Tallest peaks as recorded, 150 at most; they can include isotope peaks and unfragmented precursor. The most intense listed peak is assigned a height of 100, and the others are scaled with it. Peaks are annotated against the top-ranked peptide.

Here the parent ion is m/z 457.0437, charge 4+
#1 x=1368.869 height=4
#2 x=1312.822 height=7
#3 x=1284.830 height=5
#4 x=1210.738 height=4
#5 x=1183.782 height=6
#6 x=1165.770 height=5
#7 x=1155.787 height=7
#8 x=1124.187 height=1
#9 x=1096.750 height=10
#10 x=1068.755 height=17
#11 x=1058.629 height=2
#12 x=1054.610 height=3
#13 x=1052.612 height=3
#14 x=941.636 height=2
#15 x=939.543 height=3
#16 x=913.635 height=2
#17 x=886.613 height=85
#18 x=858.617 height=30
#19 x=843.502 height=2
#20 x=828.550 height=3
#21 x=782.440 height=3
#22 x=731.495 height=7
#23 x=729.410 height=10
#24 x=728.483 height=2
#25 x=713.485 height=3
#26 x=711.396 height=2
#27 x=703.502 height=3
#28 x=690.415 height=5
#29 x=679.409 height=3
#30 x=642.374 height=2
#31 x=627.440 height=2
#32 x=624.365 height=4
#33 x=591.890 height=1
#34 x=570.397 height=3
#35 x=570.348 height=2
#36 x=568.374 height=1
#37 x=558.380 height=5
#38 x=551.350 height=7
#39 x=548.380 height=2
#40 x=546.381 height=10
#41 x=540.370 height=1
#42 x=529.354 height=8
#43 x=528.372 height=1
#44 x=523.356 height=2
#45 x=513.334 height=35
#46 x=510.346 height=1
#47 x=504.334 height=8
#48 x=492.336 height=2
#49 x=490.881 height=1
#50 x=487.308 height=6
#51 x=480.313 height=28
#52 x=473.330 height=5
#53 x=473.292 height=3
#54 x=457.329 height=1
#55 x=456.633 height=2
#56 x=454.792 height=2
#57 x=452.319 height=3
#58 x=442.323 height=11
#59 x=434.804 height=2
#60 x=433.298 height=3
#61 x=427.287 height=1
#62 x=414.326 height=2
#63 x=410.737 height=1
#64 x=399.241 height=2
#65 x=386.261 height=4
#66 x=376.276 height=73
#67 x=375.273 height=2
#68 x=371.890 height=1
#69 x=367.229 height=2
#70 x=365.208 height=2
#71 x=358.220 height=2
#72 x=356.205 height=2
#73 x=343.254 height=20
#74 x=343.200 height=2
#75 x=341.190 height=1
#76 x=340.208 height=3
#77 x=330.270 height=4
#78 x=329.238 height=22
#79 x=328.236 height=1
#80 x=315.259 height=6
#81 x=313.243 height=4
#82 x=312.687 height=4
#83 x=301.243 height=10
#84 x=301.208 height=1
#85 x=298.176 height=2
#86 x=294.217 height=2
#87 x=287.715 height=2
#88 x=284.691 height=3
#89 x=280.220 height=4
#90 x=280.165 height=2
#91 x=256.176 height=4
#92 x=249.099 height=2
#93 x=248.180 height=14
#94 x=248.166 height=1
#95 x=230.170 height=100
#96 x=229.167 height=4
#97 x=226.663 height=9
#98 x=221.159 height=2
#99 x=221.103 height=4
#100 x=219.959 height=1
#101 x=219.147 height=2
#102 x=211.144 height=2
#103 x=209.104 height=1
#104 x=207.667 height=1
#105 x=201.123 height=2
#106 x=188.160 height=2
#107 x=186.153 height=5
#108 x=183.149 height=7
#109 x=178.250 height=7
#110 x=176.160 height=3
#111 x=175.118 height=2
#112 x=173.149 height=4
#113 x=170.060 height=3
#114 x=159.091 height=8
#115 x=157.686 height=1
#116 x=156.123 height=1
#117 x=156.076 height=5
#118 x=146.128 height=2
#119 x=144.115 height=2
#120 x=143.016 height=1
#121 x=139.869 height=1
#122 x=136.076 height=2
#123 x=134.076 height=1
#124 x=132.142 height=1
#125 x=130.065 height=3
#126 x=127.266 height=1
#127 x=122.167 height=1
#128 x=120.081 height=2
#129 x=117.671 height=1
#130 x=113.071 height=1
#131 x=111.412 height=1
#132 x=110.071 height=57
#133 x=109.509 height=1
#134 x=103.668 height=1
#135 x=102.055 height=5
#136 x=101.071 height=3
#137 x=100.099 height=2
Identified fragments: y1 at 376.276; y2 at 513.334; y3 at 642.374; y4 at 729.410; y4^2+ at 365.208; y6 at 939.543; b1 at 329.238; b2 at 442.323; b3 at 529.354; b4 at 886.613; b5^2+ at 492.336; b6 at 1096.750; b7 at 1183.782; b8 at 1312.822; y3-H2O at 624.365; y3-H2O^2+ at 312.687; y4-H2O at 711.396; y4-H2O^2+ at 356.205; b4-H2O^2+ at 434.804; b6-NH3^2+ at 540.370; b7-H2O at 1165.770; a1 at 301.243; a2 at 414.326; a4 at 858.617; a6 at 1068.755; a7 at 1155.787; a8 at 1284.830; internal PI-CO at 183.149; internal IS at 201.123; internal PI at 211.144; internal PIS-H2O at 280.165; internal PIS at 298.176; internal ISK[TMT6plex] at 558.380; immonium E at 102.055; immonium H at 110.071; cleaved tag at 230.170
Sequence: [TMT6plex]-VISK[TMT6plex]PISEHK[TMT6plex] (99%)
Chemical formula: C75[13C]12H148N17[15N]3O21
Calculated mass: 1824.1442 Da
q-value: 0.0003
From protein: NAD-dependent malic enzyme, mitochondrial (ME2, P23368)
Protein's organism: Homo sapiens
Measured neutral mass: 1824.146 Da
Residues the ladder does not order: none

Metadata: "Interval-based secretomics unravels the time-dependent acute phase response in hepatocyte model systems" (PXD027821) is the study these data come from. Taxon: Homo sapiens. Recorded for this sample: material: secretome (cell culture supernatant). Digestion of the proteins employed trypsin. Recorded on Q Exactive.